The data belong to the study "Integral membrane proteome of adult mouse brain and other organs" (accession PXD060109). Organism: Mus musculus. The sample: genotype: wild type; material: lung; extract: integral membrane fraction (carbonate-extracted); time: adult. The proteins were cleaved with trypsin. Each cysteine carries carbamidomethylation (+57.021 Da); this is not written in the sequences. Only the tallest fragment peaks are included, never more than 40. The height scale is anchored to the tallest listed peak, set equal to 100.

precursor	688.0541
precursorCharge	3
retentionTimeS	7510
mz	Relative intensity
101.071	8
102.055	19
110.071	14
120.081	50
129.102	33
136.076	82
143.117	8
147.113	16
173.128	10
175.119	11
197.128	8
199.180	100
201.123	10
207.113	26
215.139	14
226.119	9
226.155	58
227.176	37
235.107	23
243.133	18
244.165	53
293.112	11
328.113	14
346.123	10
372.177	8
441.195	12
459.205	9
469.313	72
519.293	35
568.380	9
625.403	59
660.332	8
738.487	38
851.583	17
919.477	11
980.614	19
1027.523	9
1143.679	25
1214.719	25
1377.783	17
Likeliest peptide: ILEESLYAYEILGVPKPK
ID confidence: 99%
Next best: none close
PTMs: none; Chemical formula: C98H156N20O28; Calculated monoisotopic mass: 2061.1398 Da; Precursor mass error: +0.3 ppm; Bonds covered: 11 of 17; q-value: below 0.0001; Source protein: Dihydroxyacetone phosphate acyltransferase (Gnpat, P98192)
Ion assignments:
y1 147.113
y2 244.165
y4 469.313
y5 568.380
y6 625.403
y7 738.487
y9 980.614
y10 1143.679
y11 1214.719
y12 1377.783
b2 227.176
b8 919.477
y1-H2O 129.102
y2-H2O 226.155
a2 199.180
int. SL-CO 173.128
int. VP 197.128
int. SL 201.123
int. YA-CO 207.113
int. LE-CO 215.139
int. YA 235.107
int. LE 243.133
int. YE 293.112
int. EES-H2O 328.113
int. EES 346.123
int. LEE 372.177
int. LEES 459.205
E immonium 102.055
Y immonium 136.076